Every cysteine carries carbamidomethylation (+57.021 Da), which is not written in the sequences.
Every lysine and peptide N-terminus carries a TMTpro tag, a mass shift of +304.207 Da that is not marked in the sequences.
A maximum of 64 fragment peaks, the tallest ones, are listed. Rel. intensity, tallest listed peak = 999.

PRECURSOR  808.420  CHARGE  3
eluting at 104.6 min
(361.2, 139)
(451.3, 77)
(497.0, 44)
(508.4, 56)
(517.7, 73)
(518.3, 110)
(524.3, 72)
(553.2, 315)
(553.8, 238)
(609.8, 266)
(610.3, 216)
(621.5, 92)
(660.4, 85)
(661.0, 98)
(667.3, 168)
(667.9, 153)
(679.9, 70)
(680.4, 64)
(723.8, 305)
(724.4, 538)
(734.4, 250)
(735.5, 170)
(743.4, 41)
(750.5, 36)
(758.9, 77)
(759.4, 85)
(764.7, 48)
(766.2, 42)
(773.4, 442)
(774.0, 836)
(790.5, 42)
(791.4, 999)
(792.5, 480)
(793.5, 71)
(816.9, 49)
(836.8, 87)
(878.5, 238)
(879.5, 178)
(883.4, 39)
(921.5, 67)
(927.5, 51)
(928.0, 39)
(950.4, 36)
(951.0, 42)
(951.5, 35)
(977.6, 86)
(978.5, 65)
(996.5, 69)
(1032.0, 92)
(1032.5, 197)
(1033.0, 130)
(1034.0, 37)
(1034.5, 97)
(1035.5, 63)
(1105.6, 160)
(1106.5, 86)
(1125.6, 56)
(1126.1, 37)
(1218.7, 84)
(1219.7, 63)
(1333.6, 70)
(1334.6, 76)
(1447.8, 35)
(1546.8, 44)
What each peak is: 361.2: y2; 524.3: y3; 734.4: y5; 791.4: y6; 878.5: y7; 977.6: y8; 921.5: b6; 1034.5: b7; 1105.6: b8; 553.2: b8 2+; 1218.7: b9; 609.8: b9 2+; 1333.6: b10; 667.3: b10 2+; 723.8: b11 2+; 773.4: b12 2+; 816.9: b13 2+; 950.4: b16 2+; 1032.5: b17 2+; 792.5: y6 13C; 978.5: y8 13C; 1035.5: b7 13C; 1106.5: b8 13C; 1219.7: b9 13C
Call: EGADEDLALDLVSGPLYWR, high
Mods: only the fixed ones
Molecular formula: C103[13C]7H168N24[15N]2O35
Calculated mass: 2422.2341 Da
Protein match: Transcriptional regulator, TetR family (KY5_3159c, A0A291Q9K3)
Residues: 141-159
Organism: Streptomyces formicae
Neutral mass: 2422.238 Da

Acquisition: The biological material was derived from Streptomyces formicae. Recorded for this sample: material: whole-cell biomass; medium: SFM agar; time: 5 days growth. Protein digestion was performed with trypsin. Data were collected with CID fragmentation on Orbitrap Eclipse. Fragment m/z values are accurate only to about 0.5.